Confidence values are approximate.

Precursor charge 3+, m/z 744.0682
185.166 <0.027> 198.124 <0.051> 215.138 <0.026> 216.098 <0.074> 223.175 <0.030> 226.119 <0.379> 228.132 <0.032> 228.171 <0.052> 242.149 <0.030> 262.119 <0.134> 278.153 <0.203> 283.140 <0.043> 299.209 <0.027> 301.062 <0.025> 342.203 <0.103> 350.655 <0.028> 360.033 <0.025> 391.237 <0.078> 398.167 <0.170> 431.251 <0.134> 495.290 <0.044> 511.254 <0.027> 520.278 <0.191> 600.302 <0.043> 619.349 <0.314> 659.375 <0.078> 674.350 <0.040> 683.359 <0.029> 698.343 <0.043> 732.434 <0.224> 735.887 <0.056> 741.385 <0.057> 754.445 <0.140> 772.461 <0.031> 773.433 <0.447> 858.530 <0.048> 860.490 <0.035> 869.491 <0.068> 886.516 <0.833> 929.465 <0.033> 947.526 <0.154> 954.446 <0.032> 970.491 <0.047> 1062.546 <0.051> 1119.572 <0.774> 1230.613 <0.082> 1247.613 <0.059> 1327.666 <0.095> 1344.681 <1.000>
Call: VKGLNFNLPQGDSQIVEIMK
Confidence: 0.99
PTMs: none; Elemental formula: C99H164N26O30S; Calculated mass: 2229.1827 Da; Precursor error: +0.0 ppm; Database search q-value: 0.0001; From protein: 3-phosphoshikimate 1-carboxyvinyltransferase (aroA, A0A060HNJ7)
Peaks accounted for:
1344.681	y12
886.516	b8
1119.572	y10
773.433	b7
226.119	int PQ
619.349	y5
732.434	y6
278.153	y2
520.278	y4
398.167	int PQGD
947.526	y8
262.119	int NF
342.203	int IVE
1327.666	y12-17
1230.613	y11-17
391.237	y3
216.098	int SQ
869.491	b8-17
1247.613	y11
228.171	b2
198.124	int PQ-28
1062.546	y9
495.290	b5-17
283.140	int PQG
860.490	y7
228.132	int LN
242.149	int QI
299.209	int KGL

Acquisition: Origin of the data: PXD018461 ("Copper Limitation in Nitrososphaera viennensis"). Sample organism: Nitrososphaera viennensis EN76. Recorded for this sample: strain: EN76; material: cells; treatment: copper limitation (TETA chelator); time: 13 days; extract: TRIzol protein extract. Cleaved with trypsin. Mass spectrometer used: Q Exactive Plus. Processing: isotope clusters collapsed and converted to charge 1; other peaks left as measured.